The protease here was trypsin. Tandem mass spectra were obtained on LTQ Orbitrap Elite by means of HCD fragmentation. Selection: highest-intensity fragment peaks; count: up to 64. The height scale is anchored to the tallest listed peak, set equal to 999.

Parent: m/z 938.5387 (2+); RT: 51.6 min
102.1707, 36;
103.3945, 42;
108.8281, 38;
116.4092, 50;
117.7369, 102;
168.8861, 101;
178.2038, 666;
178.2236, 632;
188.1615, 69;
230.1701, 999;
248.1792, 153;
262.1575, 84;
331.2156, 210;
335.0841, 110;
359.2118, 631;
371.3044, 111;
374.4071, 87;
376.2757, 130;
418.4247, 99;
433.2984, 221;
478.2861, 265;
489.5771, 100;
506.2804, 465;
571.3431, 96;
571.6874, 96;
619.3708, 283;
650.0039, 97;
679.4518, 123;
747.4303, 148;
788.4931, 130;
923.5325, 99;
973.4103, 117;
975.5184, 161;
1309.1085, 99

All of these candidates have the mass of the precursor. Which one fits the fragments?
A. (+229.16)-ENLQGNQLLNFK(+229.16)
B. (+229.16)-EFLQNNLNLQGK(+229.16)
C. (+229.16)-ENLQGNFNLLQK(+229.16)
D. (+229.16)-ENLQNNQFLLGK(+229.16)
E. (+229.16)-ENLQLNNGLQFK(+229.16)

B

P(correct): 0.99
Annotation: 376.2757 (y(1)), 433.2984 (y(2)), 788.4931 (y(5)), 359.2118 (b(1)), 506.2804 (b(2)), 619.3708 (b(3)), 747.4303 (b(4)), 975.5184 (b(6)), 331.2156 (a(1)), 478.2861 (a(2)), 230.1701 (tag ion)